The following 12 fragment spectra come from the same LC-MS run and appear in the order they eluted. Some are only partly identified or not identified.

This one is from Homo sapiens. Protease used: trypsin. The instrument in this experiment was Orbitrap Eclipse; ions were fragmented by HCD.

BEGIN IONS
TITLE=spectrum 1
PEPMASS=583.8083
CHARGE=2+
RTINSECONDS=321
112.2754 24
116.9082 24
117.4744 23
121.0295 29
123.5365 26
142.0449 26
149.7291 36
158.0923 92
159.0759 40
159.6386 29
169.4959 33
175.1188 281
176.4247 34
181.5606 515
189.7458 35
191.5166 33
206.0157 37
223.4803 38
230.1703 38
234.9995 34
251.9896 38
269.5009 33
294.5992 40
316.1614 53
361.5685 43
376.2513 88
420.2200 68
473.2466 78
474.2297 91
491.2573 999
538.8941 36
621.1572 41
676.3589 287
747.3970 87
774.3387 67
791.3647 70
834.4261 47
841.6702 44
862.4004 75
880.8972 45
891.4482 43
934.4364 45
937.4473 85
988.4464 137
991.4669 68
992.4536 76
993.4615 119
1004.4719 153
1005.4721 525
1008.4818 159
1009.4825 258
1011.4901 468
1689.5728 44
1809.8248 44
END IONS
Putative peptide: [TMTpro]-AGAGDASGTR (highly likely, 90%)
PTMs: a TMTpro tag on the N-terminus
Theoretical neutral mass: 1165.6012 Da
Mass error: +0.7 ppm
From protein: Very-long-chain (3R)-3-hydroxyacyl-CoA dehydratase 2 (HACD2, Q6Y1H2)
Residues: 20-29
Labelled peaks: 158.0923 -> y1-NH3, 175.1188 -> y1, 316.1614 -> y3-NH3, 376.2513 -> b1, 420.2200 -> y4, 473.2466 -> y5-H2O, 474.2297 -> y5-NH3, 491.2573 -> y5, 676.3589 -> b5, 747.3970 -> b6, 774.3387 -> y9-NH3, 791.3647 -> y9, 834.4261 -> b7, 891.4482 -> b8

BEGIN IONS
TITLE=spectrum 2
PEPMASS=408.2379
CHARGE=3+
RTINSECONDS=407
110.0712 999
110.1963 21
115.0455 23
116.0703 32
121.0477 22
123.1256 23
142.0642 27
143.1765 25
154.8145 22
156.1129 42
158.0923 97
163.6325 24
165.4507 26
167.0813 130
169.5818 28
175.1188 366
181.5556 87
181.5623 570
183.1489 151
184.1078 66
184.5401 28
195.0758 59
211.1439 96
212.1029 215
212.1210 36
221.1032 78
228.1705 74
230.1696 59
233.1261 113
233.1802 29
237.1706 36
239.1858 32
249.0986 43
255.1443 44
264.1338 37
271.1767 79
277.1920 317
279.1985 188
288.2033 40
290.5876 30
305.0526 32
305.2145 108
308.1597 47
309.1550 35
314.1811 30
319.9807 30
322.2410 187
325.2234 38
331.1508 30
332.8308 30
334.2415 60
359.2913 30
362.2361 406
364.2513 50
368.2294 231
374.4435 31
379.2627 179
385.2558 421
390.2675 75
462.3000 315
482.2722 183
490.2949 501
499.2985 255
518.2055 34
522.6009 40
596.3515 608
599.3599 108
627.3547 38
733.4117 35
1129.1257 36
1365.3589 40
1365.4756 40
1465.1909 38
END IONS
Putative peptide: [TMTpro]-GQHPNPLR (highly likely, 95%)
PTMs: a TMTpro tag on the N-terminus
Theoretical neutral mass: 1221.6903 Da
Mass error: +1.3 ppm
From protein: Platelet-activating factor acetylhydrolase IB subunit alpha1 (PAFAH1B3, Q15102)
Residues: 142-149
Labelled peaks: 110.0712 -> immonium H, 158.0923 -> y1-NH3, 175.1188 -> y1, 183.1489 -> int. PL-CO, 184.1078 -> int. PN-CO, 211.1439 -> int. PL, 212.1029 -> int. PN, 271.1767 -> y2-NH3, 288.2033 -> y2, 305.2145 -> tag ion, 309.1550 -> int. PNP, 314.1811 -> b3 2+, 334.2415 -> a1, 362.2361 -> b1, 368.2294 -> y3-NH3, 385.2558 -> y3, 462.3000 -> a2, 482.2722 -> y4-NH3, 490.2949 -> b2, 499.2985 -> y4, 596.3515 -> y5, 599.3599 -> a3, 627.3547 -> b3, 733.4117 -> y6

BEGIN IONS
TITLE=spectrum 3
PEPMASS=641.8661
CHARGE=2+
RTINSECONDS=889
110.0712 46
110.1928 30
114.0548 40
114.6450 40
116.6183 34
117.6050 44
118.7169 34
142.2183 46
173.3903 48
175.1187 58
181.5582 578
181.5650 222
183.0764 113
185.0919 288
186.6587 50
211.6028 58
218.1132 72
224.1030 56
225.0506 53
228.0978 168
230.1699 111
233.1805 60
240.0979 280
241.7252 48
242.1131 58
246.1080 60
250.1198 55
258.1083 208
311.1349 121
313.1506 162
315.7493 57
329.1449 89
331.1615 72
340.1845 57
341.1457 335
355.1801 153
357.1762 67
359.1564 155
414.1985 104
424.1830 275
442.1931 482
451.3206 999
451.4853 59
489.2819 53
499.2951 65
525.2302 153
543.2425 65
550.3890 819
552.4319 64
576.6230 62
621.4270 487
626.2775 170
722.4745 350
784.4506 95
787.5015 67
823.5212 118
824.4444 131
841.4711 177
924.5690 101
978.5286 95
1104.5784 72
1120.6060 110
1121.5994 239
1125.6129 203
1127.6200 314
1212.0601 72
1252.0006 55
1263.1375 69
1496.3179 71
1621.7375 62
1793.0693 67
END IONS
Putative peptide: [Acetyl]-ASGTTTTAVK[TMTpro] (highly likely, 95%)
PTMs: acetylation on the N-terminus and a TMTpro tag on K10
Theoretical neutral mass: 1281.7101 Da
Mass error: +5.9 ppm
From protein: S-methyl-5'-thioadenosine phosphorylase (MTAP, Q13126)
Residues: 2-11
Labelled peaks: 114.0548 -> b1, 183.0764 -> b2-H2O, 228.0978 -> int. SGT-H2O, 240.0979 -> b3-H2O, 246.1080 -> int. SGT, 258.1083 -> b3, 331.1615 -> a4, 341.1457 -> b4-H2O, 359.1564 -> b4, 442.1931 -> b5-H2O, 451.3206 -> y1, 543.2425 -> b6-H2O, 550.3890 -> y2, 621.4270 -> y3, 722.4745 -> y4, 823.5212 -> y5, 924.5690 -> y6

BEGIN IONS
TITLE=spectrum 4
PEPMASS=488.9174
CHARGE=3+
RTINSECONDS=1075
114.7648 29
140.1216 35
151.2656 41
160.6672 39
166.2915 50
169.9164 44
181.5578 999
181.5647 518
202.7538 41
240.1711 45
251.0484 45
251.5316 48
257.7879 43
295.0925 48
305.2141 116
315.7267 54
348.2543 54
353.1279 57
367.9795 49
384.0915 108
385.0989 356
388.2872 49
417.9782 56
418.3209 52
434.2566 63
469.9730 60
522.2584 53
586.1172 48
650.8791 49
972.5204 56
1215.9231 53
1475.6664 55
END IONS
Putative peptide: unassigned

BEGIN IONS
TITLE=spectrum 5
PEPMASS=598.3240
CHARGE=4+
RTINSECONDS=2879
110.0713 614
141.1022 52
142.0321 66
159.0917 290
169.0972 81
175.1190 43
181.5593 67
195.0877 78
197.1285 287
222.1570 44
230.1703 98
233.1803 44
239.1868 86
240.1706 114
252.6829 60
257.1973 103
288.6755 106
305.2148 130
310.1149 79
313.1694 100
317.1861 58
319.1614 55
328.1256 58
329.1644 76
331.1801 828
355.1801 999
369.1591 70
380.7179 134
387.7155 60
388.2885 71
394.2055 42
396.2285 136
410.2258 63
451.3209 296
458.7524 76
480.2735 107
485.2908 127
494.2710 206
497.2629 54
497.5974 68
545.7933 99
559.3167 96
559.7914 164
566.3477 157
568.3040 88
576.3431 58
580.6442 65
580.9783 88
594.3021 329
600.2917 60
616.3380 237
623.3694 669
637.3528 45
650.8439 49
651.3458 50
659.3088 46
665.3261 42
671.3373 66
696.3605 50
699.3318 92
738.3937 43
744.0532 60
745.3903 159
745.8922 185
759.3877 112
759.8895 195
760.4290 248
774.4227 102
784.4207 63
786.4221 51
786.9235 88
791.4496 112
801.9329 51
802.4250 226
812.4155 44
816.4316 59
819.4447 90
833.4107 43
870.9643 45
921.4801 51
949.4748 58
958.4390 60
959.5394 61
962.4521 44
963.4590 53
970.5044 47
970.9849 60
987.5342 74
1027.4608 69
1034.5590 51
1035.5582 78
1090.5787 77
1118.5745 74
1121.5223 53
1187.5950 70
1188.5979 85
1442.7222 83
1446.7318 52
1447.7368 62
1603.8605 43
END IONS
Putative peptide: unidentified

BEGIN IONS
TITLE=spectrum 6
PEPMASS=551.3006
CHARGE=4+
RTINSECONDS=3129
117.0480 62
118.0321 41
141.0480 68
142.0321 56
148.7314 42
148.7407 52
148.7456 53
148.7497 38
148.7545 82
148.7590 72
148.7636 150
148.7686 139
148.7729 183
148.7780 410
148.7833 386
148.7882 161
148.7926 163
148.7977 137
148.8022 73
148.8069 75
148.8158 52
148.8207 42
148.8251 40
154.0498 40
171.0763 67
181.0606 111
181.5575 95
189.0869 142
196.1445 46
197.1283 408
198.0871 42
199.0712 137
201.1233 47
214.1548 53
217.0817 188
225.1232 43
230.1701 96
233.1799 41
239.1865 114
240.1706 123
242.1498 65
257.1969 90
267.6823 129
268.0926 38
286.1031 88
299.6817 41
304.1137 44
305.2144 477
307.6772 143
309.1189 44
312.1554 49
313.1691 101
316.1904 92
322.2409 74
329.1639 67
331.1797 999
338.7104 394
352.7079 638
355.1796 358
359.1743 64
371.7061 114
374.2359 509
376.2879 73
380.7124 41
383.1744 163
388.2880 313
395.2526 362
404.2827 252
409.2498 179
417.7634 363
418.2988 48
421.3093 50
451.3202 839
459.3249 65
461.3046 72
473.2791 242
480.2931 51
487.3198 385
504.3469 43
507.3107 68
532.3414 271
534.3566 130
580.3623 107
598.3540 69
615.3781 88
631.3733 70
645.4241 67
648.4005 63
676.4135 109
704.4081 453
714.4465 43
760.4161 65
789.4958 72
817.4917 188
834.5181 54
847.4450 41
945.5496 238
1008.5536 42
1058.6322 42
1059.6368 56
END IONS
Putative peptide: unassigned

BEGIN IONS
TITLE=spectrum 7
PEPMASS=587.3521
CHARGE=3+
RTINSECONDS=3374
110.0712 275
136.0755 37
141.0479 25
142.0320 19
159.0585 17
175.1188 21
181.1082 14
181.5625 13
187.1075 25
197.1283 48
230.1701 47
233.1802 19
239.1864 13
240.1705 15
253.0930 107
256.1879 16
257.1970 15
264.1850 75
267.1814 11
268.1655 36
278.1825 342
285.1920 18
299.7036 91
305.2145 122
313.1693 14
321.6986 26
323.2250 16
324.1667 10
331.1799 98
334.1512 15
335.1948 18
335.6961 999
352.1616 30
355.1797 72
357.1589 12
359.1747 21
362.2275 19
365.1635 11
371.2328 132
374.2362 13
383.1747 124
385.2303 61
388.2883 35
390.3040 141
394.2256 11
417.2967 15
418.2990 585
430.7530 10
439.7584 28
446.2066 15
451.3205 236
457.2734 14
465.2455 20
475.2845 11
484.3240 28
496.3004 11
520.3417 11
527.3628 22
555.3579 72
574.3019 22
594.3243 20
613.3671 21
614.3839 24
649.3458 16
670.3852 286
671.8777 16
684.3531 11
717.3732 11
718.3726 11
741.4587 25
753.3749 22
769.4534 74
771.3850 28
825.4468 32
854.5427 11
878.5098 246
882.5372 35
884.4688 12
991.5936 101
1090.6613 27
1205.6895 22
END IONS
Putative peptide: no reliable match

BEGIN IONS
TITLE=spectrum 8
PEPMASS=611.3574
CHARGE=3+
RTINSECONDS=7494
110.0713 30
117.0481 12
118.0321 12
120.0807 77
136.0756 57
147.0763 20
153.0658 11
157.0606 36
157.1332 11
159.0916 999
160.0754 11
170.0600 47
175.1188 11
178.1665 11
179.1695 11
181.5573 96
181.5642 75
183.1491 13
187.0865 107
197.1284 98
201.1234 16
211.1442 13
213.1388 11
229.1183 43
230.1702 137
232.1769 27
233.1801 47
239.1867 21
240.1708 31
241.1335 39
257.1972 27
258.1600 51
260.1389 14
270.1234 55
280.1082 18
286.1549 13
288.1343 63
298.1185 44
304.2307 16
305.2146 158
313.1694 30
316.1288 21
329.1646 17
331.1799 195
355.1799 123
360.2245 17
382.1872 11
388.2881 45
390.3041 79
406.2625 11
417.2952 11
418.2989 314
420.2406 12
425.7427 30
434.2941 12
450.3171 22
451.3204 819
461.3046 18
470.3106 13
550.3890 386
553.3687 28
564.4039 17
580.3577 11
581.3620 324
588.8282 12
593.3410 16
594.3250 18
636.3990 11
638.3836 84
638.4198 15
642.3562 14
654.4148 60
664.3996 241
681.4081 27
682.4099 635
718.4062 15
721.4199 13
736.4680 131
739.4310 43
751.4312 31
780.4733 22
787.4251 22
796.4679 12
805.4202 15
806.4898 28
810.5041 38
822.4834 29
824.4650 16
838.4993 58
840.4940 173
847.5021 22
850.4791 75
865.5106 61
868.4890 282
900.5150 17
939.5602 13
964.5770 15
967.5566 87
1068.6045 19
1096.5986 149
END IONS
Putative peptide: [TMTpro]-LYTWVEWVK[TMTpro] (highly likely, 90%)
PTMs: a TMTpro tag on the N-terminus and a TMTpro tag on K9
Theoretical neutral mass: 1831.0529 Da
Mass error: -1.4 ppm
From protein: Leucine--tRNA ligase, cytoplasmic (LARS1, Q9P2J5)
Residues: 767-775
Labelled peaks: 136.0756 -> immonium Y, 159.0916 -> immonium W, 201.1234 -> int. VE-CO, 229.1183 -> int. VE, 258.1600 -> int. WV-CO, 260.1389 -> int. TW-CO, 270.1234 -> int. TW-H2O, 286.1549 -> int. WV, 288.1343 -> int. TW, 298.1185 -> int. EW-H2O, 305.2146 -> tag ion, 316.1288 -> int. EW, 360.2245 -> y3-NH3 2+, 390.3041 -> a1, 418.2989 -> b1, 434.2941 -> y1-NH3, 451.3204 -> y1, 550.3890 -> y2, 553.3687 -> a2, 581.3620 -> b2, 654.4148 -> a3, 664.3996 -> b3-H2O, 682.4099 -> b3, 736.4680 -> y3, 840.4940 -> a4, 847.5021 -> y4-H2O, 850.4791 -> b4-H2O, 865.5106 -> y4, 868.4890 -> b4, 939.5602 -> a5, 964.5770 -> y5, 967.5566 -> b5, 1068.6045 -> a6, 1096.5986 -> b6

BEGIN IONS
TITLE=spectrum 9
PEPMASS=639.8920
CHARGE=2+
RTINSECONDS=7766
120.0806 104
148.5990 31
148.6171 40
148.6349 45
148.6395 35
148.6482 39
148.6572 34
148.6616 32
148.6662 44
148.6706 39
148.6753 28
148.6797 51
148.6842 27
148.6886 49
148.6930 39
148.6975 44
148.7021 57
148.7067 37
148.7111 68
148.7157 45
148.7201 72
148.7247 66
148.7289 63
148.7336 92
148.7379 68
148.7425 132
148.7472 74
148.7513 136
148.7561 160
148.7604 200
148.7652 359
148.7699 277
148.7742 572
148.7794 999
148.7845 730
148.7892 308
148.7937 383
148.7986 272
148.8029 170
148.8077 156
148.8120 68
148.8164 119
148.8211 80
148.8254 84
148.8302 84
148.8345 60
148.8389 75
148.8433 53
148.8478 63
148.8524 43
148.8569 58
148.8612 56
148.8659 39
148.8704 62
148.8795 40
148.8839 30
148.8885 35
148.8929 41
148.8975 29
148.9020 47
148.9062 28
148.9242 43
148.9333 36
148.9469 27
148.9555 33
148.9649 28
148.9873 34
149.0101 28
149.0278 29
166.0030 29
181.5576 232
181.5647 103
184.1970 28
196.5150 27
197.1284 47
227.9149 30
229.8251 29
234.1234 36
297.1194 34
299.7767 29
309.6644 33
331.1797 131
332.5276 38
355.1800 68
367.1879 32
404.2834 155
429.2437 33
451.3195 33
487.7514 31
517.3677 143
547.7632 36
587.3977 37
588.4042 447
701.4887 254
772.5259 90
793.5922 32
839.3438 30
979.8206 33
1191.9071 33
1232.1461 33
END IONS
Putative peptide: [TMTpro]-VLAIAQNFV (more likely than not, 70%)
Labelled peaks: 120.0806 -> immonium F, 404.2834 -> b1, 517.3677 -> b2, 588.4042 -> b3, 701.4887 -> b4, 772.5259 -> b5

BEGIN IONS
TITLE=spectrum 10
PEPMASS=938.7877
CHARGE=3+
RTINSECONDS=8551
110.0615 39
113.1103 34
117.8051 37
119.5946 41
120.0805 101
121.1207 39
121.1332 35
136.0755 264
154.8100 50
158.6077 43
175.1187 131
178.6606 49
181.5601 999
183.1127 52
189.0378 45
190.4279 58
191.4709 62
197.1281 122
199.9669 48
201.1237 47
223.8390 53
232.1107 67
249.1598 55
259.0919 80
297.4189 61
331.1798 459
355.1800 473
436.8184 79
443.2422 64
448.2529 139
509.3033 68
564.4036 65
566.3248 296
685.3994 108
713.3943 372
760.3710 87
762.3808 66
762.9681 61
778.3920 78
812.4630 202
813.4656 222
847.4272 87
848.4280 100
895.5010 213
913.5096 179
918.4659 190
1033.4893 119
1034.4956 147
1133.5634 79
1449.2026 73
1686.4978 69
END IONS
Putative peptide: unidentified

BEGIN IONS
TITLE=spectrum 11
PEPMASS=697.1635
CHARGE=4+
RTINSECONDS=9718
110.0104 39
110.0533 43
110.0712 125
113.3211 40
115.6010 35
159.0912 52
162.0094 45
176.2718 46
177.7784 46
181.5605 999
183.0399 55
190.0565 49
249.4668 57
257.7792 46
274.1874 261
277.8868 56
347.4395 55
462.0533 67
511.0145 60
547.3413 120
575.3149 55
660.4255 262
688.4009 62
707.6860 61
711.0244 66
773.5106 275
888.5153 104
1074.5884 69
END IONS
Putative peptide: [TMTpro]-ELLLIPIHLEVHWSLISVDVR (highly likely, 90%)
PTMs: a TMTpro tag on the N-terminus
Theoretical neutral mass: 2784.6227 Da
Mass error: +0.8 ppm
From protein: Sentrin-specific protease 3 (SENP3, Q9H4L4)
Residues: 454-474
Labelled peaks: 110.0712 -> immonium H, 159.0912 -> immonium W, 274.1874 -> y2, 547.3413 -> b2, 575.3149 -> y5, 660.4255 -> b3, 688.4009 -> y6, 773.5106 -> b4, 888.5153 -> y8, 1074.5884 -> y9

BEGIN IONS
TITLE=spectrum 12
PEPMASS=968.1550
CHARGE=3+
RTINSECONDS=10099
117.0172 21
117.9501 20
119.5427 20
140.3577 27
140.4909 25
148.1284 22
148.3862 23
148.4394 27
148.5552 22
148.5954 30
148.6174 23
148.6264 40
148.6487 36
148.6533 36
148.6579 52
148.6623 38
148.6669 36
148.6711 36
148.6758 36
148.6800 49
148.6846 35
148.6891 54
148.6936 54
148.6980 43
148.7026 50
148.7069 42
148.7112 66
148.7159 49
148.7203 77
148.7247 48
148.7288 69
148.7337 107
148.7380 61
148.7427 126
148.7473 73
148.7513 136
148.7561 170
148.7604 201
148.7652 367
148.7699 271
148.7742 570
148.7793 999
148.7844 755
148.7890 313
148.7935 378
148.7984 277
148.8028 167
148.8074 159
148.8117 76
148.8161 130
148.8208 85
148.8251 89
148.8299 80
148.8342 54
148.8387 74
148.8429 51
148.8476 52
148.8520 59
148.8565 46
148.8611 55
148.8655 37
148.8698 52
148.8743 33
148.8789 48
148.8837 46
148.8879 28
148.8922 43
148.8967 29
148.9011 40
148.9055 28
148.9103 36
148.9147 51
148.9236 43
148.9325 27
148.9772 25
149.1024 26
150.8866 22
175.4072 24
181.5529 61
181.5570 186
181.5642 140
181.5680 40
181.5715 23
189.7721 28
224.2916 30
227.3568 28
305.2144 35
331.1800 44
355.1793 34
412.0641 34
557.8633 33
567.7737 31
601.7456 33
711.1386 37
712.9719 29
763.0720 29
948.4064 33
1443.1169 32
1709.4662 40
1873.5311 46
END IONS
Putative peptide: unknown